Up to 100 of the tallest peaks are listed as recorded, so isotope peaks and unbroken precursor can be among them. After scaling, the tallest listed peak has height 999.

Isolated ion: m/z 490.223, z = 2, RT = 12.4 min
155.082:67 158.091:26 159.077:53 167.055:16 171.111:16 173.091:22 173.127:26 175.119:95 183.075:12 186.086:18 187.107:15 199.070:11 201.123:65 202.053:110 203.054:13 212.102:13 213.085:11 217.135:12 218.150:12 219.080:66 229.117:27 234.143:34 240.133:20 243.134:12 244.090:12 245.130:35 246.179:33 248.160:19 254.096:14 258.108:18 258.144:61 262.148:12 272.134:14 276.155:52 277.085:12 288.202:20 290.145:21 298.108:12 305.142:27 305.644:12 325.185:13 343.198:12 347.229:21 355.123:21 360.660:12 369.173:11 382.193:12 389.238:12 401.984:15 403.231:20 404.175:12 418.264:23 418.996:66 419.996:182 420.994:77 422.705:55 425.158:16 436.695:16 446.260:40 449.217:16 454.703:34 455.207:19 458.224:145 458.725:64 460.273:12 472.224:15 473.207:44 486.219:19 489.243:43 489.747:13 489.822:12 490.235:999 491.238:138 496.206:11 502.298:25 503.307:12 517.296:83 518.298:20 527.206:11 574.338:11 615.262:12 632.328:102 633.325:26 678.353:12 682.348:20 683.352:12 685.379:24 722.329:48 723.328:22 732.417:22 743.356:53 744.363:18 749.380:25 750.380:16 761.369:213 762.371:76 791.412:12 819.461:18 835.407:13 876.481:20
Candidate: AM[+15.9949]EDAGLEK [firm, 99%]
Modified residues: oxidation on M2; Formula: C39H66N10O17S; Theoretical neutral mass: 978.4328 Da; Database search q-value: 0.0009; Residues the ladder does not order: E8-K9
Matched peaks:
155.082 b2-CH4SO+
219.080 b2+
244.090 internal DAG
258.144 y2-H2O+
276.155 y2+
389.238 y3+
422.705 y8-CH4SO++
446.260 y4+
454.703 y8++
455.207 y8++ iso1
458.224 prec-CH4SO++
458.725 prec-CH4SO++ iso1
517.296 y5+
518.298 y5+ iso1
527.206 b6-CH4SO+
632.328 y6+
633.325 y6+ iso1
743.356 y7-H2O+
744.363 y7-H2O+ iso1
761.369 y7+
762.371 y7+ iso1

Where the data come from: Species sampled: Nicotiana benthamiana. Sample details: material: leaf; treatment: biotin labelling; time: 2 h; extract: streptavidin enrichment of biotinylated proteins. Enzyme: trypsin. The mass spectrometer used was Q Exactive, with HCD as the fragmentation method.